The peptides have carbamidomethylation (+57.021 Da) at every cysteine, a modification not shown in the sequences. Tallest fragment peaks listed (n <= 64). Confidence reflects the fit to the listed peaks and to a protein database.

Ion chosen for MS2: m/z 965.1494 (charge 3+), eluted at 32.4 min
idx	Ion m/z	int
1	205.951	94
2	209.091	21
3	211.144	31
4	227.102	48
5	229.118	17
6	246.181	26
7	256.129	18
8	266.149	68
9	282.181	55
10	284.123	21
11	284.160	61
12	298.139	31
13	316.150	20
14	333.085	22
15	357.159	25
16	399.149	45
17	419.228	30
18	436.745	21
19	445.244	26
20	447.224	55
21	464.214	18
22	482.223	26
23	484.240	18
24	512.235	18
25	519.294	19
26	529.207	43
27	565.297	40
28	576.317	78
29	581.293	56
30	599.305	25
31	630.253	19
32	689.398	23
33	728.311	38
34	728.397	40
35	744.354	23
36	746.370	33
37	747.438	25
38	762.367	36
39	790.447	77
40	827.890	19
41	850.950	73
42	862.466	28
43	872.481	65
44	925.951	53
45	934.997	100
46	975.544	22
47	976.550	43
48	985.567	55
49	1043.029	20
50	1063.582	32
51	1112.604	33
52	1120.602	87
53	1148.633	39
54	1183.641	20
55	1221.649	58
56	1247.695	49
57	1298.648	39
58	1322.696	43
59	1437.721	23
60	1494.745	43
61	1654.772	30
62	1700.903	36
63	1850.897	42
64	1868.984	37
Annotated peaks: 246.18: y(2), 519.29: y(4), 576.32: y(5), 689.40: y(6), 790.45: y(7), 976.55: y(9), 1063.58: y(10), 1120.60: y(11), 1221.65: y(12), 1322.70: y(13), 1437.72: y(14), 1494.75: y(15), 1654.77: y(16), 827.89: y(16)²⁺, 1850.90: y(18), 925.95: y(18)²⁺, 316.15: b(3), 599.31: b(6), 762.37: b(7), 872.48: y(8)-NH3, 436.75: y(8)-NH3²⁺, 227.10: b(2)-H2O, 298.14: b(3)-H2O, 482.22: b(5)-H2O, 581.29: b(6)-H2O, 744.35: b(7)-H2O, 211.14: int PL, 256.13: int APS, 266.15: int PSV-H2O, 282.18: int PLA, 284.16: int PSV, 333.09: int CGD, 357.16: int PVC, 445.24: int YPLA, 447.22: int PSVY, 529.21: int PVCGD, 630.25: int PVCGDT
Top candidate: (ac)-TTAPSVYPLAPVCGDTTGSSVTLGCLVK, likely, 75%
Precursor neutral mass: 2892.426 Da

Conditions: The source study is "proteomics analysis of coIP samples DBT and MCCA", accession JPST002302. Species: Mus musculus. The sample: treatment: anti-MCCA antibody pull-down. Protein cleavage by trypsin. Instrument: Q Exactive; fragmentation: HCD.